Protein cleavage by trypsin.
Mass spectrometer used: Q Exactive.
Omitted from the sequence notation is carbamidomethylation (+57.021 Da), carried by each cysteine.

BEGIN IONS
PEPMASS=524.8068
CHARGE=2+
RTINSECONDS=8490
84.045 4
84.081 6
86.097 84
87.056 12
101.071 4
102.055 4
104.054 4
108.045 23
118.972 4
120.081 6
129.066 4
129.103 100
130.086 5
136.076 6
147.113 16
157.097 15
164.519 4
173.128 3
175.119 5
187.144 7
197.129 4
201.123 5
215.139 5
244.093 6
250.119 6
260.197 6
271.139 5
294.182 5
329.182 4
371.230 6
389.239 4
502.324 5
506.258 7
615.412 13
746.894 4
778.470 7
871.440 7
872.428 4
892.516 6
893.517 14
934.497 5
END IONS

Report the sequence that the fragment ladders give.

For precursor m/z 524.8068 and charge 2+: neutral mass 1047.599 Da.

y series read C-terminus first; origin at water plus a proton (19.018):
y1 147.113: +128.095 = K
y2 260.197: +113.084 = L/I
y3 389.239: +129.042 = E
y4 502.324: +113.085 = L/I
y5 615.412: +113.088 = L/I
y6 778.470: +163.058 = Y
y7 892.516: +114.046 = N
Taking the last y ion from MH+ leaves 156.09 = a gap, perhaps R, or G + V

b ions, from the N-terminus, starting at a proton (1.007):
b? 157.097: +156.090 = a gap, perhaps R, or G + V
b? 271.139: +114.042 = N

Together the steps give [156.090]NYLLELK, with each open stretch written as its mass. L stands for leucine or isoleucine, which have the same mass.

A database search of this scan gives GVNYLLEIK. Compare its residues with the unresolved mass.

156.090 Da is GV, whose residues add up to 156.090.
Its calculated mass is 1047.596 Da, and the precursor gives 1047.599.

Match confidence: 99%
Annotation:
129.103 → a2
86.097 → immonium L/I
147.113 → y1
157.097 → b2
615.412 → y5
87.056 → immonium N
778.470 → y6
892.516 → y7
84.081 → immonium K-NH3
136.076 → immonium Y
260.197 → y2
371.230 → y3-H2O
502.324 → y4
271.139 → b3
130.086 → y1-NH3
389.239 → y3
102.055 → immonium E
84.045 → immonium E-H2O